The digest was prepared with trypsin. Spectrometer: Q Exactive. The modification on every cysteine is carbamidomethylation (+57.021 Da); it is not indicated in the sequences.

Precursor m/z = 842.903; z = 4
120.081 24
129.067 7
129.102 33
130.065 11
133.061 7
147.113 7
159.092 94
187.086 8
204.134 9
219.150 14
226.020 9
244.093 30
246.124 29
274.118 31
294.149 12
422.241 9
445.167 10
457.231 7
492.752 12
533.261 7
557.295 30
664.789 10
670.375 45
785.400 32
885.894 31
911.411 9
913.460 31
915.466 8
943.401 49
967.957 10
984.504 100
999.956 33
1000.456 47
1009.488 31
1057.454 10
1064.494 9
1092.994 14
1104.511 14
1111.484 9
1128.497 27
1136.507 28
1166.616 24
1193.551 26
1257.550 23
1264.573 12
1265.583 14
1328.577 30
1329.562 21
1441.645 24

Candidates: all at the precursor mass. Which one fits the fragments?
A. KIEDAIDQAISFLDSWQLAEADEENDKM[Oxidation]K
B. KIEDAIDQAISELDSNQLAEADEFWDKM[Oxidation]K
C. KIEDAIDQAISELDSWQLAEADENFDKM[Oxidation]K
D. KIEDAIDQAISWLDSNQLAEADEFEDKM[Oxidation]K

D fits best. b and y ions matched: 12 for A, 12 for B, 12 for C and 21 for D.

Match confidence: 0.99
Peak identities: 984.504: b9; 159.092: imm(W); 943.401: y16++; 1000.456: y17++ isotope; 670.375: b6; 999.956: y17++; 129.102: y1-H2O; 785.400: b7; 274.118: SW internal; 913.460: b8; 885.894: y15++; 1328.577: y11; 244.093: DQ internal; 557.295: b5; 246.124: SW-CO internal; 1136.507: y19++; 1128.497: y9; 120.081: imm(F); 1166.616: b11-H2O; 1441.645: y12; 1257.550: y10; 1104.511: y19-CH4SO++; 1265.583: y11-CH4SO isotope; 1092.994: y18++; 294.149: y2; 492.752: b9++; 1264.573: y11-CH4SO; 445.167: DSNQ internal; 1057.454: y8; 664.789: y11++; 967.957: y17-CH4SO++; 911.411: y16-CH4SO++; 422.241: y3; 1064.494: y9-CH4SO; 457.231: b8++; 147.113: y1